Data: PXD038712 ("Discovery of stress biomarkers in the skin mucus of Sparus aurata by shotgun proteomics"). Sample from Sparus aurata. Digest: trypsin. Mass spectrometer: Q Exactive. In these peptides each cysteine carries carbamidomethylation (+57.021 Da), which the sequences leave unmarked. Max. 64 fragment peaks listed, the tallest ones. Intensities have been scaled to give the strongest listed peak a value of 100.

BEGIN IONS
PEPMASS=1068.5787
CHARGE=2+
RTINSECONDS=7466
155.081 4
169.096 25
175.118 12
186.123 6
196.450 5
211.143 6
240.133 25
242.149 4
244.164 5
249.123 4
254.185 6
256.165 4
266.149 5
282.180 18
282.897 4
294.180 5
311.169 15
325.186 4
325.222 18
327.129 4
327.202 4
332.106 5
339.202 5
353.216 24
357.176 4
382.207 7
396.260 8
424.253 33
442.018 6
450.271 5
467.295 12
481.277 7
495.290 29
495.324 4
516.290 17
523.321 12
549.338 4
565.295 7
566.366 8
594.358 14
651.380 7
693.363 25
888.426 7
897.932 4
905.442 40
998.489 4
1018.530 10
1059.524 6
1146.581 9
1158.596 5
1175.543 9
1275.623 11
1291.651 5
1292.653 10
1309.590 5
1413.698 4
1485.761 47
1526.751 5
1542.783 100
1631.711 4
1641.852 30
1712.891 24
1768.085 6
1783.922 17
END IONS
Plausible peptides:
- APAIAAVGPIEQLPDYNQIR [confident]
Modified residues: none; Chemical formula: C96H154N26O29; Error: +2.5 ppm; Matched intensity: 75%; Bond coverage: 13 of 19; Protein: Mitochondrial-processing peptidase subunit beta (PMPCB, A0A671YKV3); Neutral mass: 2135.143 Da; Order not fixed by the main ion series: A1-P2, P9-I10, P14-D15, Y16-I19
Matched peaks: 175.118 y1; 693.363 y5; 905.442 y7; 1018.530 y8; 1146.581 y9; 1275.623 y10; 1485.761 y12; 1542.783 y13; 1641.852 y14; 1712.891 y15; 1783.922 y16; 169.096 b2; 240.133 b3; 353.216 b4; 424.253 b5; 495.290 b6; 594.358 b7; 651.380 b8; 325.222 a4; 396.260 a5; 467.295 a6; 566.366 a7; 155.081 internal GP; 211.143 internal PI; 242.149 internal QL; 256.165 internal AIA; 282.180 internal PAI; 325.186 internal AVGP; 327.202 internal AIAA; 339.202 internal QLP; 523.321 internal PAIAAV